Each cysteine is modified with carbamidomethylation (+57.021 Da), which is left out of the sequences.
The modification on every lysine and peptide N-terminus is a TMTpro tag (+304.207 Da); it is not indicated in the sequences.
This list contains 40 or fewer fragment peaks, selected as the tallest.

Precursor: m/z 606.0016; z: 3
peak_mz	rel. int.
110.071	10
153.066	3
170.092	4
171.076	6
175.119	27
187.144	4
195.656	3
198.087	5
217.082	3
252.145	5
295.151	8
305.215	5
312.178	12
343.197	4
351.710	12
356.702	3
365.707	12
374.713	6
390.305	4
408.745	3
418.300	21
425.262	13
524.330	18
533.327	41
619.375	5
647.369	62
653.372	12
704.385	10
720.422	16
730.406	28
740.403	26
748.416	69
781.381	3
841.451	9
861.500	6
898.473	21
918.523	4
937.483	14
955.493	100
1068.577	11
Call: LDNTLGGTSEVIHR (99%)
PTMs: only the fixed ones
Formula: C71[13C]7H131N21[15N]2O26
Mass error: +1.0 ppm
Intensity explained: 87%
Cleavages seen: 13 of 13
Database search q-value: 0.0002
Protein's organism: Homo sapiens
Measured neutral mass: 1814.983 Da
Fragment assignments: 955.49 [y9], 748.42 [b4], 647.37 [b3], 533.33 [b2], 730.41 [b4-H2O], 175.12 [y1], 740.40 [y6], 898.47 [y8], 418.30 [b1], 524.33 [y4], 720.42 [a4], 937.48 [y9-H2O], 425.26 [y3], 653.37 [y5], 312.18 [y2], 1068.58 [y10], 110.07 [imm(H)], 841.45 [y7], 295.15 [y2-NH3], 861.50 [b5], 305.22 [whole tag], 619.38 [a3], 918.52 [b6], 390.31 [a1], 217.08 [internal SE]

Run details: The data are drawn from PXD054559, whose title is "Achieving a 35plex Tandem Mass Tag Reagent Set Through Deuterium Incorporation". Sampled organism(s): Homo sapiens. Experimental condition: material: cells. Cleavage enzyme: trypsin. Fragmentation type: HCD.